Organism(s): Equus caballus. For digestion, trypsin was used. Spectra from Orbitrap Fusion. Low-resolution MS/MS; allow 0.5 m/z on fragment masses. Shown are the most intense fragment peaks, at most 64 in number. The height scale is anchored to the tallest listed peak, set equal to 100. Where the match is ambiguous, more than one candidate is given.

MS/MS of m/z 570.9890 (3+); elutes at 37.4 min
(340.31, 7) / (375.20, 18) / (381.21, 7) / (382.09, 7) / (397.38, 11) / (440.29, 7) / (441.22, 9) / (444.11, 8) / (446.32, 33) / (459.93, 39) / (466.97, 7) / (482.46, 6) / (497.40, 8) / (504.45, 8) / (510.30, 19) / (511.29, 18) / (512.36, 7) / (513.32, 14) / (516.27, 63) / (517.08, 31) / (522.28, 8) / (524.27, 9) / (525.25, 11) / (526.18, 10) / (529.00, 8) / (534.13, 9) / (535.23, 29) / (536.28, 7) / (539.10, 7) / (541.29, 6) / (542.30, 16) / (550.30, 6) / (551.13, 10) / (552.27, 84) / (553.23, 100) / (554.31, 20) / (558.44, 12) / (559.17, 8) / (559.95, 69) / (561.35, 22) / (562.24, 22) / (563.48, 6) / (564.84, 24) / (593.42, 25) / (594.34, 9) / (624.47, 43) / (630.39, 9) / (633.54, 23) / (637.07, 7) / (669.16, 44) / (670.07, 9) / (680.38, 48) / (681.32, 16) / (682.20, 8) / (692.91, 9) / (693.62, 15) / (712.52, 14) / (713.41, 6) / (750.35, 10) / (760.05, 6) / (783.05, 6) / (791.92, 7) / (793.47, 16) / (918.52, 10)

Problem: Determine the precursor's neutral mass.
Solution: Using (m/z − 1.00728) × 3, the mass is 1709.945 Da.

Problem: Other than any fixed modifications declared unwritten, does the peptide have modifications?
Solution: No, none.

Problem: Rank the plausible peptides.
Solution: {"KHPEVDVLISFASLR": "99%"}

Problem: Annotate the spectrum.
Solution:
y3: 375.20
y7^2: 397.38
y4: 446.32
b8^2: 459.93
b9^2: 516.27
b10^2: 559.95
y5: 593.42
y5 iso1: 594.34
b11-H2O^2: 624.47
b11^2: 633.54
b12^2: 669.16
y6: 680.38
y6 iso1: 681.32
b13^2: 712.52
b14-H2O^2: 760.05
y14-H2O^2: 783.05
y14^2: 791.92
y7: 793.47
b8: 918.52

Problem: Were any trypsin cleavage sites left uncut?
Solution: Yes, 1: after K1.

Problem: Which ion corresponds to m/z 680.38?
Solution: That's y6 at m/z 680.38, in other words the last 6 residues (SFASLR), charge 1+.